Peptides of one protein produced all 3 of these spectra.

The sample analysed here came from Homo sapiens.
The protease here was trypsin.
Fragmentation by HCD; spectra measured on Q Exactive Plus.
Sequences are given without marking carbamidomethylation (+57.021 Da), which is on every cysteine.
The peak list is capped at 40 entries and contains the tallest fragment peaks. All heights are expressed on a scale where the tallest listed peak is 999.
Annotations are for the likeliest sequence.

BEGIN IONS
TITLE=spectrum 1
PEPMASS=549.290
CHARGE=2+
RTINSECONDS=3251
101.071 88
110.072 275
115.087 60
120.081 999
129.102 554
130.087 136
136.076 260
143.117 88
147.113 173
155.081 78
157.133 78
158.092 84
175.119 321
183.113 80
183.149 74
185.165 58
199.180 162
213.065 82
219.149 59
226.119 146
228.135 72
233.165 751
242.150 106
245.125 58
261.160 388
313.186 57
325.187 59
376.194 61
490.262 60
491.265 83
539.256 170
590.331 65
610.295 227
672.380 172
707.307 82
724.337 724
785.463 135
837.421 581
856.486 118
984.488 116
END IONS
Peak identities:
| m/z | ion |
|---|---|
| 175.12 | y(1) |
| 376.19 | y(3) |
| 539.26 | y(4) |
| 610.30 | y(5) |
| 724.34 | y(6) |
| 837.42 | y(7) |
| 984.49 | y(8) |
| 261.16 | b(2) |
| 158.09 | y(1)-NH3 |
| 245.13 | y(2)-NH3 |
| 707.31 | y(6)-NH3 |
| 233.17 | a(2) |
| 228.14 | internal IN |
| 120.08 | imm(F) |
| 136.08 | imm(Y) |
Proposed sequence: LFINAYNSR (prob. 99%)

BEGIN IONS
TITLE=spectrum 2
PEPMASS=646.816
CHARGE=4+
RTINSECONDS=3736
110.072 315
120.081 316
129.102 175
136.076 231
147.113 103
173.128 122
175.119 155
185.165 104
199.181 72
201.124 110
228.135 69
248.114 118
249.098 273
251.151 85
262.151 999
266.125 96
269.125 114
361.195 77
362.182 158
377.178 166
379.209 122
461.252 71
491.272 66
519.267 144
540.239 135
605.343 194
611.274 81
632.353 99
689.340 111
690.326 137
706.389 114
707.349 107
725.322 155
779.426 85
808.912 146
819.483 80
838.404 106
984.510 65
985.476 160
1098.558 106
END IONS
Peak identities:
| m/z | ion |
|---|---|
| 175.12 | y(1) |
| 262.15 | y(2) |
| 377.18 | y(3) |
| 540.24 | y(4) |
| 611.27 | y(5) |
| 725.32 | y(6) |
| 838.40 | y(7) |
| 985.48 | y(8) |
| 1098.56 | y(9) |
| 808.91 | y(14)²⁺ |
| 266.13 | b(2) |
| 379.21 | b(3) |
| 707.35 | b(6) |
| 248.11 | b(2)-H2O |
| 249.10 | b(2)-NH3 |
| 361.20 | b(3)-H2O |
| 362.18 | b(3)-NH3 |
| 461.25 | b(4)-NH3 |
| 689.34 | b(6)-H2O |
| 690.33 | b(6)-NH3 |
| 228.14 | internal NL |
| 251.15 | internal HI |
| 269.13 | internal NPG |
| 519.27 | internal PGNLH |
| 632.35 | internal PGNLHL |
| 110.07 | imm(H) |
| 120.08 | imm(F) |
| 136.08 | imm(Y) |
Proposed sequence: QHIVNDM[Oxidation]NPGNLHLFINAYN[Deamidated]SR (prob. 99%)

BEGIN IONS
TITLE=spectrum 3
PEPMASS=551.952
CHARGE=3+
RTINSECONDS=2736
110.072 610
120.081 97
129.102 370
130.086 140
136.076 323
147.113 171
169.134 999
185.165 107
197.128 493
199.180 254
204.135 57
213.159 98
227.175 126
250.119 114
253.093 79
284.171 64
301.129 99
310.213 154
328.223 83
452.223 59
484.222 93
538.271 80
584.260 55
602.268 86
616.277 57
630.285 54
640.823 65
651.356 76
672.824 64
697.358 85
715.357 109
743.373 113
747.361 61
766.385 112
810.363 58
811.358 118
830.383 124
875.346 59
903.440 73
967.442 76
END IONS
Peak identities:
| m/z | ion |
|---|---|
| 147.11 | y(1) |
| 284.17 | y(2) |
| 602.27 | y(5) |
| 715.36 | y(6) |
| 830.38 | y(7) |
| 967.44 | y(8) |
| 484.22 | y(8)²⁺ |
| 616.28 | y(10)²⁺ |
| 672.82 | y(11)²⁺ |
| 197.13 | b(2) |
| 310.21 | b(3) |
| 129.10 | y(1)-H2O |
| 130.09 | y(1)-NH3 |
| 538.27 | y(5)-CH4SO |
| 651.36 | y(6)-CH4SO |
| 766.39 | y(7)-CH4SO |
| 903.44 | y(8)-CH4SO |
| 452.22 | y(8)-CH4SO²⁺ |
| 640.82 | y(11)-CH4SO²⁺ |
| 169.13 | a(2) |
| 185.17 | internal VI-CO |
| 199.18 | internal IL-CO |
| 213.16 | internal VI |
| 227.18 | internal IL |
| 253.09 | internal HD |
| 301.13 | internal YH |
| 328.22 | internal ILT |
| 110.07 | imm(H) |
| 136.08 | imm(Y) |
Proposed sequence: PVILTYHDIGM[Oxidation]NHK (prob. 99%)

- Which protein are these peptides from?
  Protein NDRG1 (NDRG1, Q92597).

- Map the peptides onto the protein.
  PVILTYHDIGMNHK (57-70), QHIVNDMNPGNLHLFINAYNSR (213-234), LFINAYNSR (226-234).

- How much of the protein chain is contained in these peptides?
  The sequence coverage is 36 of 394 residues, equal to 9%.